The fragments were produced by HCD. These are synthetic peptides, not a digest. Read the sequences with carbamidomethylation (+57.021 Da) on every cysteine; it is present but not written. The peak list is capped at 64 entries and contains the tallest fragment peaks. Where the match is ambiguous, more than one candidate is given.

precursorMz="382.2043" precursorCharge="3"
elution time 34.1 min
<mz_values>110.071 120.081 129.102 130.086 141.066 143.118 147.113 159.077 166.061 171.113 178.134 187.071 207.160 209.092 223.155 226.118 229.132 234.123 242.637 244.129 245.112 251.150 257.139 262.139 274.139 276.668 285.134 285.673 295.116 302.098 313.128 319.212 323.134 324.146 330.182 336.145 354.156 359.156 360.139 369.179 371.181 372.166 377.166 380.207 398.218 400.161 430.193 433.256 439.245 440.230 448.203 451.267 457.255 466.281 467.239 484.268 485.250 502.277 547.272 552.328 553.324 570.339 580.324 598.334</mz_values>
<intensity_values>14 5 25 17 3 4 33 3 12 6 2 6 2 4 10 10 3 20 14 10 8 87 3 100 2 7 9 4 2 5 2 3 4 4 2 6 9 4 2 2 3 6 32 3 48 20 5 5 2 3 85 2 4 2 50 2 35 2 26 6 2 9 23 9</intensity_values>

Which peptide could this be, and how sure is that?
LHFSIVADDK (prob. 99%)

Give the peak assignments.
{"y2": 262.14, "b2": 251.15, "y4": 448.20, "b4-H2O": 467.24, "b3": 398.22, "b4": 485.25, "y1": 147.11, "y3": 377.17, "y5": 547.27, "y1-H2O": 129.10, "b5-H2O": 580.32, "b4-H2O²⁺": 234.12, "y1-NH3": 130.09, "Imm-H": 110.07, "a2": 223.16, "y2-H2O": 244.13, "internal HF": 285.13, "internal HFS-H2O": 354.16, "b5": 598.33, "a5": 570.34, "y2-NH3": 245.11, "internal AD": 187.07, "internal HFS": 372.17, "internal VA": 171.11, "y4-H2O": 430.19, "internal ADD": 302.10, "Imm-F": 120.08, "internal VA-CO": 143.12, "y3-H2O": 359.16, "a4": 457.26, "b3-H2O": 380.21, "internal HF-CO": 257.14, "internal AD-CO": 159.08, "y3-NH3": 360.14, "y5²⁺": 274.14}

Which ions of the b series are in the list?
b2, b3, b4 and b5.